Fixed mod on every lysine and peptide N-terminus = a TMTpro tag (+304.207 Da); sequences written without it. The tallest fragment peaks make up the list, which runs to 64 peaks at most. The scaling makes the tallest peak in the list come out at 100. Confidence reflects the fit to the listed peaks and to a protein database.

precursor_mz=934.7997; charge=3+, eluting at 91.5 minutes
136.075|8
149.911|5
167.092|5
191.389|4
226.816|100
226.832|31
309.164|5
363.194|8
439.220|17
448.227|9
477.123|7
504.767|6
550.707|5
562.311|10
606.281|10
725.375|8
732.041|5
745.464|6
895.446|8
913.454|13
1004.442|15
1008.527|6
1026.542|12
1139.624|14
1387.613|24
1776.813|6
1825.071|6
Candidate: QEYTSLLYIPSQAPWDMWNR
How sure: fairly confident
Modified residues: only the fixed ones | Chemical formula: C123[13C]7H189N29[15N]2O36S | Calculated mass: 2801.3808 Da | Precursor mass error: -1.3 ppm | Bond coverage: 8 of 19 | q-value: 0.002 | Observed mass: 2801.377 Da
Ions assigned:
606.281 y4
1004.442 y7
1387.613 y11
562.311 b2
725.375 b3
913.454 b5
1026.542 b6
1139.624 b7
895.446 b5-H2O
1008.527 b6-H2O
136.075 imm. Y

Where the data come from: The sample was digested using trypsin. Which instrument? Orbitrap Fusion Lumos.